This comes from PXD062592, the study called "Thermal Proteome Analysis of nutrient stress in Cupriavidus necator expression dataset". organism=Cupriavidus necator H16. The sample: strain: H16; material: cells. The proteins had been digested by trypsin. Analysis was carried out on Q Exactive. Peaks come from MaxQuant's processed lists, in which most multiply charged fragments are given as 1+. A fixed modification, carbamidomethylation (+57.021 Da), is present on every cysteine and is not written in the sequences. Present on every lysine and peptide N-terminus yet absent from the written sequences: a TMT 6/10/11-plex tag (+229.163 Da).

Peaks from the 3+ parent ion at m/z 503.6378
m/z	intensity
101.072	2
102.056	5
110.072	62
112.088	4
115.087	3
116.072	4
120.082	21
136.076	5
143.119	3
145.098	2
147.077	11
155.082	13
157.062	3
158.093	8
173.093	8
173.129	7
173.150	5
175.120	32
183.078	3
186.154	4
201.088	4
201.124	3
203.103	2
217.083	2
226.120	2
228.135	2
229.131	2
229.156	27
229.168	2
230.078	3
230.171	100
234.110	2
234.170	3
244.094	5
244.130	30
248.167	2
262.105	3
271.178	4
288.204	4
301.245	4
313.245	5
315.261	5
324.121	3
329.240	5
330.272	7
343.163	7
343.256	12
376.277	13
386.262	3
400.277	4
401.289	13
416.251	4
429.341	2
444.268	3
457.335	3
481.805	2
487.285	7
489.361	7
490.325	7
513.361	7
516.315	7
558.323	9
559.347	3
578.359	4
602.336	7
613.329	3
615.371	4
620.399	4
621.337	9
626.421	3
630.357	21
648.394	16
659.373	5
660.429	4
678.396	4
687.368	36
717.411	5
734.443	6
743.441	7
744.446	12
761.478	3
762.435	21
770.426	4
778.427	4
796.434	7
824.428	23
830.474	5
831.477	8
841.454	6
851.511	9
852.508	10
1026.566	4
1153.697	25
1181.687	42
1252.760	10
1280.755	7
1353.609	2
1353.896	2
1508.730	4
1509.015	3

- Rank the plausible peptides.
  * WAAEHKVPL, 99%

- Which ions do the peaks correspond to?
  y2	229.156
b1	416.251
b2	487.285
b3	558.323
b4	687.368
b5	824.428
b6	1181.687
b7	1280.755
a4	659.373
a5	796.434
a6	1153.697
a7	1252.760
E immonium	102.056
H immonium	110.072
cleaved tag	230.171

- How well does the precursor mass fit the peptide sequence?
  Theory gives m/z 503.6378; the error is then -0.1 ppm.

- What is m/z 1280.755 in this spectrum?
  m/z 1280.755, ion b7, the first 7 residues (WAAEHKV), charge 1+.

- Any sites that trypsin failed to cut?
  The count is 1, after K6.